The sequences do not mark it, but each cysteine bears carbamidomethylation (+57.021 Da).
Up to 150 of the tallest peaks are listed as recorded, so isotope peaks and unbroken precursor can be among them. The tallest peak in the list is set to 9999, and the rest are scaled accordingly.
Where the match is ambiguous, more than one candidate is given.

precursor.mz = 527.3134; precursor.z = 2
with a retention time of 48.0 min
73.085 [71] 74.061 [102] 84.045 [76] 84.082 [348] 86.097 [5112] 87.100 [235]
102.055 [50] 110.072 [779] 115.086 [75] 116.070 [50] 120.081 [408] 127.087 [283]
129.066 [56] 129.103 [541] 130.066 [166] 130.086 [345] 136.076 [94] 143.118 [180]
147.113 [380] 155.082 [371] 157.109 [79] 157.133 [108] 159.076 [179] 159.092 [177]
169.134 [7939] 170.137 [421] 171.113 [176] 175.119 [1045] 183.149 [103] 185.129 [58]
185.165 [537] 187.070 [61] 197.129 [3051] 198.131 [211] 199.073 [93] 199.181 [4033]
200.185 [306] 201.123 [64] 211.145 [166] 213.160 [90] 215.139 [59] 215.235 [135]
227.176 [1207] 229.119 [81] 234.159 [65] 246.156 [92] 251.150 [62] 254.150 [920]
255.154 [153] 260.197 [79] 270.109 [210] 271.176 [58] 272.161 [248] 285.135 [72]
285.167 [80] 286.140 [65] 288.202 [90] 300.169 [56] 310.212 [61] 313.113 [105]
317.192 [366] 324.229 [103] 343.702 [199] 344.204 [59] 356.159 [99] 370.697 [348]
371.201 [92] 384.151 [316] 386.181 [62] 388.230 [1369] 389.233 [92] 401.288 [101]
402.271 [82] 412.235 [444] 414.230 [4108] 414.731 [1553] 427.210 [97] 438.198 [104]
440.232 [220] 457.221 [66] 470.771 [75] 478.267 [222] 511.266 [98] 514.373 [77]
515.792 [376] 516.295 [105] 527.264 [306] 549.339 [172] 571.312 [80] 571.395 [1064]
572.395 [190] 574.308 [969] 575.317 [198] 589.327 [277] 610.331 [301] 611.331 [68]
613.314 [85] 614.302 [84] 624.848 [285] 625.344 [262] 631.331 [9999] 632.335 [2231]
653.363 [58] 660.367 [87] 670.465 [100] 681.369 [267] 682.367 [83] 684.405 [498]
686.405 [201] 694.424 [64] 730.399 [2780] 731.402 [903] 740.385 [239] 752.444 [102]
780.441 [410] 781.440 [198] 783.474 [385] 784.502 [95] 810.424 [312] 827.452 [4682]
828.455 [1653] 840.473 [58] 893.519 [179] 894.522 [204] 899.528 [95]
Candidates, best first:
1) LLPVGWAAAR (prob. 0.99)
Monoisotopic mass: 1052.6131 Da; Precursor mass error: -0.8 ppm; Share of listed intensity explained: 78%; Cleavages seen: 9 of 9; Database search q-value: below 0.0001; Protein: Luciferase-like domain-containing protein (FRAAL0761, Q0RSM8); Protein's organism: Frankia alni; Order taken from the database: none
Peak labels:
y6 631.331
PV-CO internal 169.134
immonium L/I 86.097
y8 827.452
y8(2+) 414.230
a2 199.181
PV internal 197.129
y7 730.399
y6+i 632.335
y8+i 828.455
y8(2+)+i 414.731
y4 388.230
b2 227.176
y1 175.119
y5 574.308
PVG internal 254.150
y7+i 731.402
PV-CO internal+i 170.137
y3 317.192
y8-NH3 810.424
a2+i 200.185
immonium L/I+i 87.100
PVGW internal 440.232
PV internal+i 198.131
y5+i 575.317
immonium W 159.092
LP internal 211.145
PVG internal+i 255.154
LP-CO internal 183.149
b3 324.229
PVGWA internal 511.266
y2 246.156
y4+i 389.233
y6-NH3 614.302
y1-H2O 157.109
y9(2+) 470.771
GWAA internal 386.181
LPV internal 310.212
y3-NH3 300.169

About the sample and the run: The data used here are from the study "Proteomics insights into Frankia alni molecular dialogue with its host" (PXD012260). Sampled organism(s): Frankia alni ACN14a. Sample conditions: strain: ACN14a. The digest was prepared with trypsin. Note that the instrument was Q Exactive.